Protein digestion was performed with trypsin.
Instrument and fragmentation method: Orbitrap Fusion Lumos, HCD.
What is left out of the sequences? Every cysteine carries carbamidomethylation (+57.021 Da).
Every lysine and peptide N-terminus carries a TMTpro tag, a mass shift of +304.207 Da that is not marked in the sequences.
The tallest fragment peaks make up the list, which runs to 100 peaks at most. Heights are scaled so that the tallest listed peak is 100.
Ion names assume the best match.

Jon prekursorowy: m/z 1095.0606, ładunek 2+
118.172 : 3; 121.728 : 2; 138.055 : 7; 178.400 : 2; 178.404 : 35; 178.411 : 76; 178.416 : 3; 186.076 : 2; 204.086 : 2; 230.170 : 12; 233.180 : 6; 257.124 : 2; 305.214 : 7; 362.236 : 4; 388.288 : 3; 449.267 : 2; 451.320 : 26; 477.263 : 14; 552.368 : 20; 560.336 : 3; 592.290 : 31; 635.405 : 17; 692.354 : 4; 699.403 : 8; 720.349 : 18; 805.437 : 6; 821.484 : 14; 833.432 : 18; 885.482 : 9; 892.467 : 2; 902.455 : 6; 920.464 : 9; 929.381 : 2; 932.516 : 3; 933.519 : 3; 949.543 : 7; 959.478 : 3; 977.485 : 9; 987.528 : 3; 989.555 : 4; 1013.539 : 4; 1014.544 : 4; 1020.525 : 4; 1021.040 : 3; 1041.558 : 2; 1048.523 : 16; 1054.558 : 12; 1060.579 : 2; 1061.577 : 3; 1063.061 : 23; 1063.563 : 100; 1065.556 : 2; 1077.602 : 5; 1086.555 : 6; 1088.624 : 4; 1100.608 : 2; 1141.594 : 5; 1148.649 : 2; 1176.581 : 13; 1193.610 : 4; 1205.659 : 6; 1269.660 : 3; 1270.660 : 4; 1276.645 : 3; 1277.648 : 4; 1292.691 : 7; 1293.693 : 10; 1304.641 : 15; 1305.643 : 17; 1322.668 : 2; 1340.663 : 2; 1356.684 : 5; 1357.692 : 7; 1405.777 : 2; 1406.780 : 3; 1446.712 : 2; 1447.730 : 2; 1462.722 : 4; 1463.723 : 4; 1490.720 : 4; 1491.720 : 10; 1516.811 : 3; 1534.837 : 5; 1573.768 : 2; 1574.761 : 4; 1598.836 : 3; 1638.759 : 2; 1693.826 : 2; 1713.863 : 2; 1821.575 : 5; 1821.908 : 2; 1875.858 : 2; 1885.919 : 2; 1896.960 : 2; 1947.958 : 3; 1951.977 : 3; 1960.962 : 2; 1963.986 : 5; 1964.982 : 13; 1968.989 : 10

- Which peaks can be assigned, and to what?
  451.320,y1+ +K
552.368,y2+ +T
699.403,y3+ +M[+15.9949]
885.482,y4+ +W
1013.539,y5+ +Q
1141.594,y6+ +Q
1269.660,y8+ +GA
1356.684,y9+ +S
362.236,b1+ +G
477.263,b2+ +D
592.290,b3+ +D
720.349,b4+ +Q
833.432,b5+ +L
920.464,b6+ +S
977.485,b7+ +G
1048.523,b8+ +A
1176.581,b9+ +Q
1304.641,b10+ +Q
1490.720,b11+ +W
635.405,y3-CH4SO+
821.484,y4-CH4SO+
949.543,y5-CH4SO+
1077.602,y6-CH4SO+
1205.659,y8-CH4SO+
1292.691,y9-CH4SO+
1405.777,y10-CH4SO+
902.455,b6-H2O+
959.478,b7-H2O+
449.267,a2+
692.354,a4+
805.437,a5+
892.467,a6+
1020.525,a8+
1276.645,a10+
1462.722,a11+
1063.061,prec-CH4SO++
1086.555,prec-NH3++
257.124,GAQ internal
305.214,cleaved tag
1014.544,y5+ M+1
1270.660,y8+ M+1
1277.648,a10+ M+1
1293.693,y9-CH4SO+ M+1
1305.643,b10+ M+1
1357.692,y9+ M+1
1406.780,y10-CH4SO+ M+1
1463.723,a11+ M+1

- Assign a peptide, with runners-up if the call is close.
  1. GDDQLSGAQQWM[+15.9949]TK (very strong, 99%)

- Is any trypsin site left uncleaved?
  There are none.

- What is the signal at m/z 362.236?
  That peak, m/z 362.236, is b1+: the first residue (G), charge 1+.